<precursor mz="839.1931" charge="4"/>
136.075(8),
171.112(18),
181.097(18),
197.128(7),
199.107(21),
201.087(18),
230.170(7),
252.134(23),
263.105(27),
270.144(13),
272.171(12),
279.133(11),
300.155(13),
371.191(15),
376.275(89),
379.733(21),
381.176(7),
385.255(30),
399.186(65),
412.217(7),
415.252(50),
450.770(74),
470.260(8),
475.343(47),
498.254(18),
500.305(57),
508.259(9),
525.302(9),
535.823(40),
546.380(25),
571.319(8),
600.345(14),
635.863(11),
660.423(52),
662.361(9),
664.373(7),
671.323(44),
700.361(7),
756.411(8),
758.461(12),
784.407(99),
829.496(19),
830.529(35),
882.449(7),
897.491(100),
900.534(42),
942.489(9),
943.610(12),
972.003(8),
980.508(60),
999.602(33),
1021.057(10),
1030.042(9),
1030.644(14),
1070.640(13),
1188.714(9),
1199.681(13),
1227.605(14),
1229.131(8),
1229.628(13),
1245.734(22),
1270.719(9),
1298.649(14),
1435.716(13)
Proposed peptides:
* [TMT6plex]-DYYLIPTAEVPVTNLHAGEVLEEADLPR (confident, 99%)
PTMs: a TMT 6/10/11-plex tag on the N-terminus
Molecular formula: C149[13C]4H238N35[15N]O48
Calculated mass: 3352.7394 Da
Explained intensity: 41%
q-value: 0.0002
Source protein: Serine--tRNA ligase (serS, A0A6P1ZL60)
Position in protein: 225-252
Observed mass: 3352.743 Da
Order not fixed by the main ion series: D1-Y2, P6-E9, P11-V12, T13-L15, A17-V20, L21-E22, A24-D25, P27-R28
Fragment ions:
136.075(8) = immonium Y,
171.112(18) = ?,
181.097(18) = ?,
197.128(7) = ?,
199.107(21) = ?,
201.087(18) = ?,
230.170(7) = tag ion,
252.134(23) = int. PTA-H2O,
263.105(27) = ?,
270.144(13) = int. PTA,
272.171(12) = y2,
279.133(11) = ?,
300.155(13) = int. AEV,
371.191(15) = ?,
376.275(89) = ?,
379.733(21) = ?,
381.176(7) = ?,
385.255(30) = y3,
399.186(65) = int. PTAE,
412.217(7) = int. PVTN,
415.252(50) = ?,
450.770(74) = ?,
470.260(8) = ?,
475.343(47) = ?,
498.254(18) = int. PTAEV,
500.305(57) = ?,
508.259(9) = b2,
525.302(9) = int. PVTNL,
535.823(40) = ?,
546.380(25) = ?,
571.319(8) = y5,
600.345(14) = ?,
635.863(11) = ?,
660.423(52) = ?,
662.361(9) = int. PVTNLH,
664.373(7) = ?,
671.323(44) = b3,
700.361(7) = y6,
756.411(8) = a4,
758.461(12) = ?,
784.407(99) = b4,
829.496(19) = ?,
830.529(35) = ?,
882.449(7) = y16²⁺,
897.491(100) = b5,
900.534(42) = ?,
942.489(9) = y8,
943.610(12) = ?,
972.003(8) = y18-NH3²⁺,
980.508(60) = y18²⁺,
999.602(33) = ?,
1021.057(10) = ?,
1030.042(9) = y19²⁺,
1030.644(14) = ?,
1070.640(13) = ?,
1188.714(9) = ?,
1199.681(13) = ?,
1227.605(14) = ?,
1229.131(8) = y23²⁺,
1229.628(13) = y23²⁺ isotope,
1245.734(22) = ?,
1270.719(9) = ?,
1298.649(14) = y12,
1435.716(13) = y13

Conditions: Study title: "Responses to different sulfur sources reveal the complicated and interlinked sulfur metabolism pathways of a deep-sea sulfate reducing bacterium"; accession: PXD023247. Material from Oceanidesulfovibrio marinus was analysed. Sample conditions: run type: fraction series; strain: CS1; material: cells. The protein sample was treated with trypsin for digestion. The mass spectrometer used was Q Exactive Plus, with HCD as the fragmentation method.